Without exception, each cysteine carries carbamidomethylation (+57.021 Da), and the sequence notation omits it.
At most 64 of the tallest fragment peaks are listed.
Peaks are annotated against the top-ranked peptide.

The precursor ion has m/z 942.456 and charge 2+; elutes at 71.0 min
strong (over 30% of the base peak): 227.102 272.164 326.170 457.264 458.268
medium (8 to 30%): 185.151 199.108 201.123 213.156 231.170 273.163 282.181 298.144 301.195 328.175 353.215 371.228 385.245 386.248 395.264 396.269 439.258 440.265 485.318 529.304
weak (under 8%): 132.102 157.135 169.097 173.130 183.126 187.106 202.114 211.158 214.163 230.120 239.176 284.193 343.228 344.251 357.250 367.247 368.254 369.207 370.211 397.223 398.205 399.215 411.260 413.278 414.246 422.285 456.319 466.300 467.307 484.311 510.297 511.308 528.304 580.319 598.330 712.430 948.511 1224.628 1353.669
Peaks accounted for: y8 948.511, y10 1224.628, y11 1353.669
Candidate peptides:
#1 SNETVEFEGETYPLIR (toss-up, 60%)

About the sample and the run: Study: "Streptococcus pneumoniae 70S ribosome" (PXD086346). The biological material was derived from Streptococcus pneumoniae TIGR4. Sample details: strain: TIGR4; material: purified 70S ribosome; genotype: wild type; extract: in-gel trypsin digest, three gel slices. Cleaved with trypsin. For these measurements the instrument was Q Exactive HF.